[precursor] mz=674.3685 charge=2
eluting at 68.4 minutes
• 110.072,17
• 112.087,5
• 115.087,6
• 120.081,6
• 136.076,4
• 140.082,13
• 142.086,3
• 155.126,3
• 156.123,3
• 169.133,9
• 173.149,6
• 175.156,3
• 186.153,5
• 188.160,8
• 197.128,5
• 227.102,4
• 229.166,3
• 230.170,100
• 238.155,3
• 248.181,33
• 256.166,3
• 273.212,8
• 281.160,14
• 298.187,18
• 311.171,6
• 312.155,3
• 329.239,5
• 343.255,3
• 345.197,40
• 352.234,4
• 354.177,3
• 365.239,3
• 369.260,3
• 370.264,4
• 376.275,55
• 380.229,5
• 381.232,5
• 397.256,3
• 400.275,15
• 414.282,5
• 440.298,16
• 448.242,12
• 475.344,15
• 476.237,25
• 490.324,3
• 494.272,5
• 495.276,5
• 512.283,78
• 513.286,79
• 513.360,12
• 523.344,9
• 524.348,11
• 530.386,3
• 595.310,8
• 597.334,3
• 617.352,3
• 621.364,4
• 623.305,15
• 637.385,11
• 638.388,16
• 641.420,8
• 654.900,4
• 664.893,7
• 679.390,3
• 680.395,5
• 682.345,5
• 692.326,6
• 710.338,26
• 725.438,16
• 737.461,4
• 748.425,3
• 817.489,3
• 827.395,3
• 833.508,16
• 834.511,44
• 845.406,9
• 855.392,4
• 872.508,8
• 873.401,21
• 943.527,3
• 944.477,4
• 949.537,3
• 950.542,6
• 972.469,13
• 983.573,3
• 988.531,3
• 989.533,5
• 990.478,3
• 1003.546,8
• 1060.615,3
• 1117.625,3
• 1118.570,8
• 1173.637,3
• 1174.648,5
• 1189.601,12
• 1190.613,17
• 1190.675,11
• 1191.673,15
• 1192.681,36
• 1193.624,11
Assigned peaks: 376.275 y1 +K[TMT6plex]; 475.344 y2 +V; 725.438 y4 +SY; 872.508 y5 +F; 1003.546 y6 +M; 345.197 b1 +[TMT6plex]-D; 476.237 b2 +M; 623.305 b3 +F; 710.338 b4 +S; 873.401 b5 +Y; 972.469 b6 +V; 692.326 b4-H2O; 855.392 b5-H2O; 448.242 a2; 595.310 a3; 682.345 a4; 845.406 a5; 944.477 a6; 120.081 F immonium; 136.076 Y immonium; 230.170 tag ion
Sequences that fit:
* [TMT6plex]-DMFSYVK[TMT6plex] (prob. 0.99)
Mods: a TMT 6/10/11-plex tag on the N-terminus and a TMT 6/10/11-plex tag on K7; Calculated mass: 1346.7310 Da; Precursor mass error: -6.3 ppm; Protein: NADH dehydrogenase [ubiquinone] 1 subunit C2 (NDUFC2, A0A3Q2L2I0); Position in protein: 89-95; Observed mass: 1346.722 Da

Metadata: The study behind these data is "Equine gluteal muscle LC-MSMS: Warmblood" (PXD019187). Organism: Equus caballus. Protease used: trypsin. MS/MS acquired on Q Exactive HF.